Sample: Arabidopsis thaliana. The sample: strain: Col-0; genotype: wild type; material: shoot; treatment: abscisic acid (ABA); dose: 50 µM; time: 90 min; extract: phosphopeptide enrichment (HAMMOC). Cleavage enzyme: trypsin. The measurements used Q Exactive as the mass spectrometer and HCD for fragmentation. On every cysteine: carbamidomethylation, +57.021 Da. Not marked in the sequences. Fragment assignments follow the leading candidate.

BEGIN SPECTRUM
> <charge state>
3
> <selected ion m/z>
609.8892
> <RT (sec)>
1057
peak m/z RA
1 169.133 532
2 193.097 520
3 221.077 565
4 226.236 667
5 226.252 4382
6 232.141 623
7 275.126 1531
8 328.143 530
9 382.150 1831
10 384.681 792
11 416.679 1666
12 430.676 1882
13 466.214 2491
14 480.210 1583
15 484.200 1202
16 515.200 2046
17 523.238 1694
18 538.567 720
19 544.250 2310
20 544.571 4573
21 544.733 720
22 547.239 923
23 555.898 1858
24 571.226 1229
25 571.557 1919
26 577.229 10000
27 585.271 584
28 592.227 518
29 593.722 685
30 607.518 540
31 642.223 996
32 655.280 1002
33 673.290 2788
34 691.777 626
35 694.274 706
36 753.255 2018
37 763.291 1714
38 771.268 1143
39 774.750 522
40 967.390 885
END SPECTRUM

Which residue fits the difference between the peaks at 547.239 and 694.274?
The gap equals 147.035 and corresponds to methionine (M) with oxidation, which has a residue mass of 147.035.

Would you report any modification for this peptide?
Yes. Modification list: oxidation on M6, phosphorylation on S7 and phosphorylation on S12.

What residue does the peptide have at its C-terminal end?
R = arginine.

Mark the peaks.
ion	m/z
y2	232.141
y5	642.223
y6	771.268
y8	967.390
y8^2+	484.200
b2	275.126
b5	547.239
b6	694.274
b10^2+	593.722
y5-H3PO4	544.250
y6-H3PO4	673.290
y6-H2O	753.255
y10-H3PO4^2+	592.227
b7-H3PO4	763.291
b7-H3PO4^2+	382.150
b8-H3PO4^2+	430.676
b9-H3PO4^2+	480.210
b10-H3PO4^2+	544.733
prec-H3PO4^3+	577.229

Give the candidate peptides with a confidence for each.
HHGSQM[+15.9949]S[+79.9663]PVENS[+79.9663]EGR
Probability correct: 99%

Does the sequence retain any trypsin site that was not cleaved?
None.

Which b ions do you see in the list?
b2, b5, b6 and b10.

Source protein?
SRM102 (srm102, Q9FYB2), residues 722 to 736 (not unique: other genes encoding it, 1).